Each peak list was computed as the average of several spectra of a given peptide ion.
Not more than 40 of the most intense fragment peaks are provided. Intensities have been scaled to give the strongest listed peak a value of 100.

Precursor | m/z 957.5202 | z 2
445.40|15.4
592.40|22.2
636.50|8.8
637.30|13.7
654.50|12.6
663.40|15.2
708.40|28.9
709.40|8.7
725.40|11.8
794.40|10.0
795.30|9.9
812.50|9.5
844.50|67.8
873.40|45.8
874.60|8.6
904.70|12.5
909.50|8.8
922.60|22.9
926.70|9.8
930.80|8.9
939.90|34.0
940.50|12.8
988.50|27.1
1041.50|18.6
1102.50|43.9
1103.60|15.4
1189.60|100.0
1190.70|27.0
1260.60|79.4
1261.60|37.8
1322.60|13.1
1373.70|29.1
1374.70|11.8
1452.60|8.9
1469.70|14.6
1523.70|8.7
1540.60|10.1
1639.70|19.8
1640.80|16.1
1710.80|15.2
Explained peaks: 445.40 is y5; 592.40 is y6; 636.50 is b6-H2O; 637.30 is b6-NH3; 654.50 is b6; 663.40 is y7; 708.40 is b7-NH3; 709.40 is b7-NH3 isotope; 725.40 is b7; 794.40 is b8-H2O; 812.50 is b8; 844.50 is y17++; 873.40 is y9; 874.60 is y9 isotope; 909.50 is b9-NH3; 926.70 is b9; 988.50 is y10; 1041.50 is b10; 1102.50 is y11; 1103.60 is y11 isotope; 1189.60 is y12; 1190.70 is y12 isotope; 1260.60 is y13; 1261.60 is y13 isotope; 1322.60 is b13; 1373.70 is y14; 1374.70 is y14 isotope; 1452.60 is b14-NH3; 1469.70 is b14; 1523.70 is b15-NH3; 1540.60 is b15; 1639.70 is b16; 1640.80 is b16 isotope; 1710.80 is b17
Assignment: LLENALASNDPLAFAVAGK
Assignment confidence: 0.99
Mods: none | Molecular formula: C86H140N22O27 | Bonds covered: 13 of 18 | Source protein: Putative ERAD-associated E3 ubiquitin-protein ligase component (SPBC28F2.08c, Q9USV0) | Taxon: Schizosaccharomyces pombe | Order not fixed by the main ion series: E3-A5, P11-L12, G18-K19

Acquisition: Organism(s): Schizosaccharomyces pombe. Fragmentation used: CID. Expect fragment mass errors of up to 0.5 m/z.